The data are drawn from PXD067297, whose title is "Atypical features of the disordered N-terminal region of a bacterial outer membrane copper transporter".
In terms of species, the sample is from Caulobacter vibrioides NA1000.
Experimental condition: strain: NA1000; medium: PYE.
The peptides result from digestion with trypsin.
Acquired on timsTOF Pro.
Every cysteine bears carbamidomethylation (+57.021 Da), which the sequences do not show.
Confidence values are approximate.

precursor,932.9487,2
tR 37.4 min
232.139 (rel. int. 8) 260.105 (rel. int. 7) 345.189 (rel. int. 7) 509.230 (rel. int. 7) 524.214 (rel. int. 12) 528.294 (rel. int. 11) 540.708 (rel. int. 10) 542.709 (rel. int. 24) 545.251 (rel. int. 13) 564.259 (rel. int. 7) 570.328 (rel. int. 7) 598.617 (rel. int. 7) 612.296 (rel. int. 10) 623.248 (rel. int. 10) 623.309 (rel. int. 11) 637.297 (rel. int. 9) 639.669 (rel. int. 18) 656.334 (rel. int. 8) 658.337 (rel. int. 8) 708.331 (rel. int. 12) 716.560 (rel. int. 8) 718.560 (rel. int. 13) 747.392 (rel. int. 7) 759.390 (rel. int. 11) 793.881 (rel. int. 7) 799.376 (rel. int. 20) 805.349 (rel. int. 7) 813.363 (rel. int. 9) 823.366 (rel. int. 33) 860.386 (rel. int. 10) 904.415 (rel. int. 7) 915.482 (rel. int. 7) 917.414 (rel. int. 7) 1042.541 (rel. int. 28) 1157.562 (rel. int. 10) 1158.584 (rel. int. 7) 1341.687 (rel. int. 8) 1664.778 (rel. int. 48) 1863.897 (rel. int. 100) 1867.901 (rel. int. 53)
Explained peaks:
545.251	y5+
658.337	y6+
759.390	y7+
1042.541	y10+
1157.562	y11+
1341.687	y13+
1664.778	y15+
524.214	b4+
637.297	b5+
708.331	b6+
823.366	b7+
805.349	b7-H2O+
Possible identities:
- TVYCLADPSVTLADDPK - confident, 99%
Modified residues: only the fixed ones
Elemental formula: C81H129N19O29S
Mass error: -5.1 ppm
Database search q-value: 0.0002
Protein match: Alkaline phosphatase (CCNA_02545, A0A0H3CCE1)
Location: 102-118
Organism: Caulobacter vibrioides
Order not shown by the fragments: T1-V2, Y3-C4, P8-V10, A13-K17